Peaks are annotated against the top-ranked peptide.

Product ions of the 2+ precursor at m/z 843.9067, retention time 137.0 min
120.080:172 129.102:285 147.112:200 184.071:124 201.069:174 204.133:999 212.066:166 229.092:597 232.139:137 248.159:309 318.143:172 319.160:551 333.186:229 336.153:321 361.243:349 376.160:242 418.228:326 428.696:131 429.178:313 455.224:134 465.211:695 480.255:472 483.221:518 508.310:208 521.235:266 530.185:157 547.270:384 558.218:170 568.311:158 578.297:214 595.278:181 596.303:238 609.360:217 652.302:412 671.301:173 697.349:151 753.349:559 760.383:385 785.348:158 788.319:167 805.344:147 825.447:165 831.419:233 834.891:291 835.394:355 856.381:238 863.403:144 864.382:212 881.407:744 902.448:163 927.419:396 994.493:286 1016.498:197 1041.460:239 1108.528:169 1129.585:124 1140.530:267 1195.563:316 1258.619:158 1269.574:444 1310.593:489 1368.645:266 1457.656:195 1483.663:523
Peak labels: y1 +K at 147.112; y2 +G at 204.133; y3 +D at 319.160; y4 +V at 418.228; y5 +E at 547.270; y8 +GGV at 760.383; y9 +A at 831.419; y10 +A at 902.448; y11 +N at 1016.498; y12 +I at 1129.585; y13 +E at 1258.619; b4 at 429.178; b5 +E at 558.218; b6 +I at 671.301; b7 +N at 785.348; b8 +A at 856.381; b9 +A at 927.419; b11 +GG at 1041.460; b12 +V at 1140.530; b13 +E at 1269.574; b14 +V at 1368.645; b15 +D at 1483.663; y1-H2O at 129.102; b2-H2O at 201.069; precursor-H2O^2+ at 834.891; precursor-NH3^2+ at 835.394
Assignment: M[Oxidation]AID[Dehydrated]EINAAGGVEVDGK, medium, 65%
Precursor neutral mass: 1685.799 Da

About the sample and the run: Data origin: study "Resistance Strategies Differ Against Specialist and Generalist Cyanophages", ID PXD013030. Conditions of this sample: organism: Synechococcus; treatment: cyanophage infection. The enzyme used for digestion was trypsin. Mass spectrometer Q Exactive, fragmentation HCD.